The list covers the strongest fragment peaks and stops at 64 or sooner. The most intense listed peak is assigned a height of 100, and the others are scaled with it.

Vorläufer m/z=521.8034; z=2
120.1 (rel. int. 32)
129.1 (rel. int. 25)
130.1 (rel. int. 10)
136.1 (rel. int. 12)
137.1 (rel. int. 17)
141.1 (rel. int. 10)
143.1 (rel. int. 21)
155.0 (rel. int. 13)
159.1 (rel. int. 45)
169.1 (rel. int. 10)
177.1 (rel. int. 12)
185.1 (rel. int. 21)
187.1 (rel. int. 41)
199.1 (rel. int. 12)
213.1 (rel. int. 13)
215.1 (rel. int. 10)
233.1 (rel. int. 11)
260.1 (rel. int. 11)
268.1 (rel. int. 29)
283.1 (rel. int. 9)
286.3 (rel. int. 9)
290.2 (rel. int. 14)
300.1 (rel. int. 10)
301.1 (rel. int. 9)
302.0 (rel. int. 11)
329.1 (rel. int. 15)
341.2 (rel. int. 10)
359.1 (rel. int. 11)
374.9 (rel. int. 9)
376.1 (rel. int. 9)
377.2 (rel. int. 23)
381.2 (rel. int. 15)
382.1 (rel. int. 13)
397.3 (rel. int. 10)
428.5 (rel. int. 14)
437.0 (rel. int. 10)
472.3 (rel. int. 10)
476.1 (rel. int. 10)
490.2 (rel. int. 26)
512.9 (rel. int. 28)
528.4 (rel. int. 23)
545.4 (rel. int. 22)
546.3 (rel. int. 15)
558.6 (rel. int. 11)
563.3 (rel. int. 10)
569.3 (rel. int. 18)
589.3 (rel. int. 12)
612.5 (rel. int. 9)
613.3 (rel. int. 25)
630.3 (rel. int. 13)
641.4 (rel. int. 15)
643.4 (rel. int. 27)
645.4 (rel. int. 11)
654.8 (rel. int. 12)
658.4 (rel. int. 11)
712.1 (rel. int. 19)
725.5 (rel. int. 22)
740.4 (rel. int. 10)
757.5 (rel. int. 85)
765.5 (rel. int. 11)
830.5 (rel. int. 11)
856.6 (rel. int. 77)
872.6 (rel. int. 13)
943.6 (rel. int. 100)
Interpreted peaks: 155.0 -> y1 | 381.2 -> y3 | 528.4 -> y4 | 643.4 -> y5 | 757.5 -> y6 | 856.6 -> y7 | 943.6 -> y8 | 472.3 -> y8++ | 187.1 -> b2 | 286.3 -> b3 | 137.1 -> y1-H2O | 740.4 -> y6-NH3 | 169.1 -> b2-H2O | 159.1 -> a2 | 268.1 -> b3-H2O or y2 | 512.9 -> parent-H2O++ | 120.1 -> immonium F
Top candidate: VSVNDFIIK[Label:13C(6)15N(2)], high
Formula: C42[13C]6H79N9[15N]2O14
Calculated mass: 1041.5950 Da
Explained intensity: 47%
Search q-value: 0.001
Protein: Pyruvate dehydrogenase protein X component, mitochondrial (PDHX, O00330)
Location: 326-334
Observed mass: 1041.592 Da
Order not fixed by the main ion series: none

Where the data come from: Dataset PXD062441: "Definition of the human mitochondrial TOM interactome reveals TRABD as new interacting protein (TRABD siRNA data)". Species: Homo sapiens. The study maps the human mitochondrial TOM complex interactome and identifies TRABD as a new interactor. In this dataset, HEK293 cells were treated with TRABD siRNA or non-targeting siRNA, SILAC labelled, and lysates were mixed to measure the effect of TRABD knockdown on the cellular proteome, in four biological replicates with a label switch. The sample: strain: HEK293 Flp-In T-REx; material: whole cell lysate; medium: SILAC DMEM high glucose with 10% dialyzed FBS; time: 72 h after siRNA transfection; silac mix: TRABD siRNA versus non-targeting siRNA. The protease used was trypsin. Spectra from Orbitrap Ascend, fragmentation method HCD. Low-resolution MS/MS; allow 0.5 m/z on fragment masses.